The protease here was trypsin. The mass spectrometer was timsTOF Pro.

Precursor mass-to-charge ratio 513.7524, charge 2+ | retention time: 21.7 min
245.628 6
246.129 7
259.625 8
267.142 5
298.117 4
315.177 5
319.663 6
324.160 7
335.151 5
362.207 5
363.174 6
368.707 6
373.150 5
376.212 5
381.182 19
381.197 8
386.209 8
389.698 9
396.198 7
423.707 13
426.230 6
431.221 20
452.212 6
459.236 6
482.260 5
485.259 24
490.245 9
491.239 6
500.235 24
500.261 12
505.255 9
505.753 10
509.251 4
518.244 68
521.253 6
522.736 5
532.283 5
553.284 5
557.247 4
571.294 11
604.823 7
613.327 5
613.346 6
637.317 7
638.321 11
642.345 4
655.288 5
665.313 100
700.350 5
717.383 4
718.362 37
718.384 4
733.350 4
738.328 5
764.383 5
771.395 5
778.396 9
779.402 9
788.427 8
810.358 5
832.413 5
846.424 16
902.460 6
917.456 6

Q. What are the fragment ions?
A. {"y4": 509.251, "y6 +SH": 733.350, "y7 +V": 832.413, "b4": 381.182, "b5 +H": 518.244, "b5++": 259.625, "b6 +F": 665.313, "b7 +I": 778.396, "b7++": 389.698, "y4-H2O": 491.239, "b4-H2O": 363.174, "b5-H2O": 500.235, "b6-H2O++": 324.160, "b8-H2O++": 431.221, "a5": 490.245, "a6": 637.317, "internal FIT": 362.207, "b7 isotope": 779.402}

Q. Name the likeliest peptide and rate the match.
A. HGVSHFITE - very high

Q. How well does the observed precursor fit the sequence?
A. Expected m/z 513.7538; deviation -2.7 ppm.

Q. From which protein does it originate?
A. Succinate dehydrogenase hydrophobic membrane anchor subunit (CCNA_03643, A0A0H3CDM8), residues 39 to 47.

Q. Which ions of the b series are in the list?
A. b4, b5, b6 and b7.

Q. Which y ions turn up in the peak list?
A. y4, y6 and y7.